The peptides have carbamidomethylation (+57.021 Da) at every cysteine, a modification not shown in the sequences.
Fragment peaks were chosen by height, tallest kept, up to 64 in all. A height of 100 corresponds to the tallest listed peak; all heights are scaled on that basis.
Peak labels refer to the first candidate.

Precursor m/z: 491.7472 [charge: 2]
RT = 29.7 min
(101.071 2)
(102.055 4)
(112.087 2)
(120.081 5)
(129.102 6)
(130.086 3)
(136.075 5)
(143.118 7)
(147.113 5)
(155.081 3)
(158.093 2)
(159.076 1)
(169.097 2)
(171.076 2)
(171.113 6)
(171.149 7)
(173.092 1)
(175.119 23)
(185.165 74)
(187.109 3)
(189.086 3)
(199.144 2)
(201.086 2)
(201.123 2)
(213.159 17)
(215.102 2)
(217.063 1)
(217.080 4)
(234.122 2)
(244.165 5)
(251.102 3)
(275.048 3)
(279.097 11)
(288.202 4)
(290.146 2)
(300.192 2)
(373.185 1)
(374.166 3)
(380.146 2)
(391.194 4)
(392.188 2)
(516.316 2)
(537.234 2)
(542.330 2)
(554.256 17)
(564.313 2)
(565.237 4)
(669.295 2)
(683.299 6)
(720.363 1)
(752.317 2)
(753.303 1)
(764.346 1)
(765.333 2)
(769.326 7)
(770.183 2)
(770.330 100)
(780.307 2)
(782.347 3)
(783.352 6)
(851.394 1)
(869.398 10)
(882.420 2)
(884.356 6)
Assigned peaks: {"175.12": "y1", "290.15": "y2", "391.19": "y3", "554.26": "y4", "683.30": "y5", "770.33": "y6", "869.40": "y7", "213.16": "b2", "300.19": "b3", "158.09": "y1-NH3", "373.19": "y3-H2O", "374.17": "y3-NH3", "537.23": "y4-NH3", "752.32": "y6-H2O", "753.30": "y6-NH3", "851.39": "y7-H2O", "185.17": "a2", "169.10": "internal-VS-H2O", "187.11": "internal-VS", "189.09": "internal-SE-CO", "217.08": "internal-SE", "380.15": "internal-SEY", "102.06": "immonium E", "112.09": "immonium R-NH3", "136.08": "immonium Y"}
Possible identities:
#1 LVSEYTDR | almost certain, 99%
Modifications: none
Elemental formula: C42H67N11O16
Theoretical neutral mass: 981.4767 Da
Precursor mass error: +3.2 ppm
Intensity explained: 70%
Bond coverage: 7 of 7
Precursor neutral mass: 981.480 Da

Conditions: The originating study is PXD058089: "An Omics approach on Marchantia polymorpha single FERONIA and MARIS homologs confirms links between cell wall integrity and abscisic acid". organism=Marchantia polymorpha. The sample: run type: fraction series; material: thallus with rhizoids; pooled conditions: Tak-1, Tak-2, Mpfer-1, Mpmri-1; extract: strong cation exchange fractionation; fraction: SCX fraction 5. Protein digestion was performed with trypsin. Tandem mass spectra were obtained on Q Exactive Plus by means of HCD fragmentation.